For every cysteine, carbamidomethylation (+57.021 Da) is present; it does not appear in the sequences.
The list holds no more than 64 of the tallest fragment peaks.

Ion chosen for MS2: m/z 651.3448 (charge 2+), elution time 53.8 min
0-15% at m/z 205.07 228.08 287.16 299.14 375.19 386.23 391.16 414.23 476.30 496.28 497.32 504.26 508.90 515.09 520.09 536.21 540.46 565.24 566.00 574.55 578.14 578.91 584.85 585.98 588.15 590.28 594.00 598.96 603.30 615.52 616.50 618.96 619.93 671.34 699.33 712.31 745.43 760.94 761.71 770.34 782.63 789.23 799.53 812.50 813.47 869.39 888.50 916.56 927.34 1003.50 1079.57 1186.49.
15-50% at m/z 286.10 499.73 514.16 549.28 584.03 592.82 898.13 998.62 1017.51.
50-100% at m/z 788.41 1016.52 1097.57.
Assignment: NLASQPTSQAVSV - highly likely
Modified residues: none; Calculated monoisotopic mass: 1300.6623 Da; Explained intensity: 47%; Termini: one end was not made by the enzyme; Residues the ladder does not order: N1-L2, P6-T7, S8-Q9, S12-V13
What each peak is: 788.41 y8+; 1097.57 b11+; 286.10 y3-H2O+; 514.16 b5+; 998.62 b10+; 496.28 b5-H2O+; 712.31 b7+; 205.07 y2+; 590.28 y6+; 1003.50 y10+; 299.14 b3+; 386.23 b4+; 927.34 b9+; 228.08 b2+; 789.23 y8+ 13C; 916.56 y9+; 1079.57 b11-H2O+; 770.34 y8-H2O+; 375.19 y4+; 515.09 b5+ 13C

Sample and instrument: Species listed for the study: Mesomycoplasma hyopneumoniae 232 and Mycoplasma feriruminatoris. Recorded for this sample: strain: 232; material: cells; medium: Hayflick medium without glucose with 0.5% sodium pyruvate; time: 48 h growth. Proteins were cut into peptides with trypsin. Mass spectrometer: LTQ Orbitrap Velos. Fragmentation method: CID. MS2 resolution: low (0.5 m/z tolerance).